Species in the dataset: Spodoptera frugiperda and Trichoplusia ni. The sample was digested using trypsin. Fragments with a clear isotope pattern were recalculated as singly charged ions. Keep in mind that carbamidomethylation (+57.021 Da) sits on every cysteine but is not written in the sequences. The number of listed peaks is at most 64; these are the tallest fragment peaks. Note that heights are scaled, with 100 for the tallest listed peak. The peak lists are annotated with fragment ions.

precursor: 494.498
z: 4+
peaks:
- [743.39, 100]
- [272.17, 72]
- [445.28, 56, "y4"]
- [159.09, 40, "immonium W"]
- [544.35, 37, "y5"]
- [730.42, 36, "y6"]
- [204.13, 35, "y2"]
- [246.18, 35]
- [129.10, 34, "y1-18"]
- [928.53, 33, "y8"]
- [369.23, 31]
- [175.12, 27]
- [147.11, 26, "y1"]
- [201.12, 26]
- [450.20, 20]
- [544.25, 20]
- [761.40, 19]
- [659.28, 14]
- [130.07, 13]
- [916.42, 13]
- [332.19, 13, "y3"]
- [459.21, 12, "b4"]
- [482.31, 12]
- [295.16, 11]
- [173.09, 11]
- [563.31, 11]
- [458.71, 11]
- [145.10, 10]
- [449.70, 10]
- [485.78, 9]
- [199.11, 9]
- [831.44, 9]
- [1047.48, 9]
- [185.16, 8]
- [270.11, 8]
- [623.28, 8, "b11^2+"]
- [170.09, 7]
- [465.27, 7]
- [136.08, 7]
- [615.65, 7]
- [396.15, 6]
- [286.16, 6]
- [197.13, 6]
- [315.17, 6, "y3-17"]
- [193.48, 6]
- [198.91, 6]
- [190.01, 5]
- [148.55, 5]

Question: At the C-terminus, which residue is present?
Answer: Lysine, written K.

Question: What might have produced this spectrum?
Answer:
1) MGNRTDDKEPTWVLQGK 99%

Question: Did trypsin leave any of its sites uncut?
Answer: Missed cleavage count: 2; located after R4 and K8.